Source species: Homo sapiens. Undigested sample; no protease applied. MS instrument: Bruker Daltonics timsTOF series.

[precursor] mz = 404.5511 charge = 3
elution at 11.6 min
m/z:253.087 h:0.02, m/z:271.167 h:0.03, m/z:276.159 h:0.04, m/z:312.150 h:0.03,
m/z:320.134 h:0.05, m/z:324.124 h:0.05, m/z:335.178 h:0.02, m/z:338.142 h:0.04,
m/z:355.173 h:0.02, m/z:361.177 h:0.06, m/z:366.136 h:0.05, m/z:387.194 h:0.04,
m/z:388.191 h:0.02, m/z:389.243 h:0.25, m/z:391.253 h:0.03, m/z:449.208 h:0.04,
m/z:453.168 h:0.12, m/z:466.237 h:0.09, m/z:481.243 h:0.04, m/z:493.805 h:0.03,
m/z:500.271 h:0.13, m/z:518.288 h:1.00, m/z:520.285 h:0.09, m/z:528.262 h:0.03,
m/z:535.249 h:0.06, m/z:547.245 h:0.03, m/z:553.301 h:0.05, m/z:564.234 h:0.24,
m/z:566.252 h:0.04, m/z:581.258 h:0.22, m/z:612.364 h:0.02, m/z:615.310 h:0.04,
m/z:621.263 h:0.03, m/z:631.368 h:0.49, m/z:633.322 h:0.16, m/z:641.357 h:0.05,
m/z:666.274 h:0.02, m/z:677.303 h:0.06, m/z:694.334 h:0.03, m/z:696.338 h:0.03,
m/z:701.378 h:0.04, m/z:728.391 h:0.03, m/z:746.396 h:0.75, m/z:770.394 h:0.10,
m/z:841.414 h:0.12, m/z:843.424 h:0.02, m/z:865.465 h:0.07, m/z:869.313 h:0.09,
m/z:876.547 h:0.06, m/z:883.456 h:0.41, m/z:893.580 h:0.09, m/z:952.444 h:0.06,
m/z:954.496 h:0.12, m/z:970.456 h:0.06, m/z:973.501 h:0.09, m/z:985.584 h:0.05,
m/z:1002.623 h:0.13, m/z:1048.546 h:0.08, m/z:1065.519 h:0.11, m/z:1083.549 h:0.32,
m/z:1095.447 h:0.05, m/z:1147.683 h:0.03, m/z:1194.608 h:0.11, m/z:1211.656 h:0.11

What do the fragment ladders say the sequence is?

The precursor ion (m/z 404.5511, charge 3+) has a neutral mass of 1210.631 Da.

From a start of water plus a proton (19.018), the y ions read from the C-terminal end:
y(n) 389.243: +370.225 = an unassigned stretch
y(n) 518.288: +129.045 = E
y(n) 631.368: +113.080 = L/I
y(n) 746.396: +115.028 = D
y(n) 883.456: +137.060 = H
y(n) 954.496: +71.040 = A
y(n) 1083.549: +129.053 = E
Between the last y ion and the whole peptide (MH+): 128.09 = K

b series from the N-terminal end, starting value H+ (1.007):
b(n) 466.237: +465.230 = an unassigned stretch
b(n) 581.258: +115.021 = D
b(n) 694.334: +113.076 = L/I

These singly charged ions give only part of the sequence: KEAHDLE<370.225>. Leu and Ile weigh the same, so both are written L.

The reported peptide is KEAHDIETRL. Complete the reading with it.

TRL weighs 370.233, for the gap of 370.225.
Calculated mass 1210.631 Da; observed 1210.631 Da.

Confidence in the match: very high
Peak annotations:
- y3, 389.243
- y4, 518.288
- y5, 631.368
- y6, 746.396
- y7, 883.456
- y8, 954.496
- y9, 1083.549
- b4, 466.237
- b5, 581.258
- b6, 694.334
- y2-NH3, 271.167
- y4-H2O, 500.271
- y6-H2O, 728.391
- y7-H2O, 865.465
- y9-H2O, 1065.519
- b3-NH3, 312.150
- b4-NH3, 449.208
- b5-NH3, 564.234
- b6-NH3, 677.303
- int HD, 253.087
- int EAH-H2O, 320.134
- int AHD, 324.124
- int EAH, 338.142
- int ETR, 387.194
- int EAHD, 453.168
- int ETR 13C, 388.191